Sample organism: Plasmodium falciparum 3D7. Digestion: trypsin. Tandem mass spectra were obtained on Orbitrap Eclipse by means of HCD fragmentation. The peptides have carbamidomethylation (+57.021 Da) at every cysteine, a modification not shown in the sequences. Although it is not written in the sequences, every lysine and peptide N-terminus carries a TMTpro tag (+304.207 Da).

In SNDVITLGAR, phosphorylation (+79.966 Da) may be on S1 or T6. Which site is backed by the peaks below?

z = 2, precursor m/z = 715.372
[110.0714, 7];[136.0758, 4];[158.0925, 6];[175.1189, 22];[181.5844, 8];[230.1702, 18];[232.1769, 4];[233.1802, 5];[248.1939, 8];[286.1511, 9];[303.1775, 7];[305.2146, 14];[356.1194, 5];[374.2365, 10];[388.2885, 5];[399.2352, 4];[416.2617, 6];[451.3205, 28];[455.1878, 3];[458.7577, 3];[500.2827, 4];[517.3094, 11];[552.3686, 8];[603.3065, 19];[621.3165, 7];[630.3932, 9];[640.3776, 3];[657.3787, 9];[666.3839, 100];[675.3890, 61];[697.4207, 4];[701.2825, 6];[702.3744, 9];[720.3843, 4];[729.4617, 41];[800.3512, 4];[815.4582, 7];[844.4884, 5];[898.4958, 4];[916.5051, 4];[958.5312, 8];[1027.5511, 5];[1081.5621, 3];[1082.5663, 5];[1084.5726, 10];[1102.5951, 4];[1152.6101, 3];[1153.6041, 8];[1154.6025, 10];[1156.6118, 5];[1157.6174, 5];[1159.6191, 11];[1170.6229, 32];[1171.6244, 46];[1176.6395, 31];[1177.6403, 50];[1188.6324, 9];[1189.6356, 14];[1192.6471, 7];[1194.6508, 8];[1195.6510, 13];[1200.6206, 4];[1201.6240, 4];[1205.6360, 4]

S1 is the site: S[+79.9663]NDVITLGAR. A modification at S1 accounts for y5 at 517.3094, y6 at 630.3932 and y7 at 729.4617, whereas one at T6 does not.

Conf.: 0.99
Annotation: {"y1-17": 158.0925, "y1": 175.1189, "y3-17": 286.1511, "y3": 303.1775, "intact tag": 305.2146, "y4-17": 399.2352, "y4": 416.2617, "y5-17": 500.2827, "y5": 517.3094, "b3-98": 603.3065, "y6": 630.3932, "parent-98(2+)": 666.3839, "b3": 701.2825, "b4-98": 702.3744, "y7": 729.4617, "b4": 800.3512, "b5-98": 815.4582, "y8": 844.4884, "b6-98": 916.5051, "y9": 958.5312}